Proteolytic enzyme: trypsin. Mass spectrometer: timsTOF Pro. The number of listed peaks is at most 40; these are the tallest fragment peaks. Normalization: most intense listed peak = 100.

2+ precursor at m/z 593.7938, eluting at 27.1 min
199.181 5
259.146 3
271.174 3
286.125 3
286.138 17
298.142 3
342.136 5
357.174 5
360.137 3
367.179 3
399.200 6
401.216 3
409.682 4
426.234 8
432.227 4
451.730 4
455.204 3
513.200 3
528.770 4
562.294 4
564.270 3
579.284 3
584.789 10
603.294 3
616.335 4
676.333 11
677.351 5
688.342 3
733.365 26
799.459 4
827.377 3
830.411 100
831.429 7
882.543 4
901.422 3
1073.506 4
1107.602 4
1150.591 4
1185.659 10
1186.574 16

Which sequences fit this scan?
IGDAPGPFDAAR, almost certain, 99%

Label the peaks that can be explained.
b3 at 286.138 | b4 at 357.174 | y7(2+) at 367.179 | int. PGPF at 399.200 | y4 at 432.227 | y5 at 579.284 | parent-H2O(2+) at 584.789 | y6 at 676.333 | y7 at 733.365 | y8 at 830.411 | y11 at 1073.506 | parent at 1186.574

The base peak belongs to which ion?
The peak at m/z 830.411 belongs to y8, i.e. the last 8 residues (PGPFDAAR), charge 1+.

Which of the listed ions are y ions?
y4, y5, y6, y7, y8 and y11.